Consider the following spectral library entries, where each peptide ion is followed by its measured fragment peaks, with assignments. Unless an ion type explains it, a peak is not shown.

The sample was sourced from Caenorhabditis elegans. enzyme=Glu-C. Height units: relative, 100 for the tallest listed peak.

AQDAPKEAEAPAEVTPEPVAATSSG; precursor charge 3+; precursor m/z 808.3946
422.180 3 y5
590.276 7 b12 2+
593.293 2 b6-H2O
689.340 9 y8
915.443 48 y10
940.439 12 b9
1011.483 19 b10
1016.487 21 y11
1079.019 3 b22-NH3 2+
1087.530 14 b22 2+
1108.514 5 b11
1115.563 6 y12
1308.612 65 b13
1407.677 100 b14
1412.694 5 y15
1490.724 14 b15-H2O
1508.723 98 b15
1930.943 23 b19
2002.011 28 b20
2073.022 32 b21
2156.048 12 b22-H2O
2261.111 16 b23
2330.123 19 b24-H2O
ID confidence: near certain

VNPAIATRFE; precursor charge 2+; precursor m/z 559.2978
495.289 4 b5
552.269 4 y4
623.313 27 y5
736.400 21 y6
807.436 12 y7
904.489 100 y8
1018.523 7 y9
ID confidence: near certain

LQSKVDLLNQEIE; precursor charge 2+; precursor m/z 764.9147
518.243 1 y4
556.338 1 b5
632.283 6 y5
671.379 3 b6
745.377 4 y6
755.914 7 precursor-H2O 2+
784.456 2 b7
858.468 1 y7
897.539 7 b8
1011.590 3 b9
1139.635 5 b10
1251.657 7 b11-NH3
1268.699 48 b11
1287.662 4 y11
1353.766 7 a12
1381.766 23 b12
1528.824 100 precursor
ID confidence: near certain